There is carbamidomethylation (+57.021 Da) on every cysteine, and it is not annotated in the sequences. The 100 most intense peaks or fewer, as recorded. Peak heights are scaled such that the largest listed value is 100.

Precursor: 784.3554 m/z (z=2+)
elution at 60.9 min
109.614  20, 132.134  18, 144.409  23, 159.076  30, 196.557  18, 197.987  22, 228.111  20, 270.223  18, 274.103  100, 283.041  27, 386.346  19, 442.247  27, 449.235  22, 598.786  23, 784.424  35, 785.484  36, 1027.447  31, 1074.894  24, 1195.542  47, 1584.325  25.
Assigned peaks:
159.076  b2
274.103  b3
449.235  y5
1027.447  y10
1195.542  y12
Candidate: TGDVPAFGDCVGSASK
ID confidence: 90%
Mods: only the fixed ones | Calculated mass: 1566.6984 Da | Explained intensity: 39% | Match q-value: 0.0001 | Protein match: Talin 2a (TLN2, A0A671WEH4) | Taxon: Sparus aurata | Neutral mass: 1566.696 Da | Stretches of unproven order: T1-G2, P5-A6, F7-V11, G12-K16

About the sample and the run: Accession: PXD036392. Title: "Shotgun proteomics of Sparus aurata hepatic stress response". Sample origin: Sparus aurata. Protein digestion was performed with trypsin. Mass spectrometer used: Q Exactive.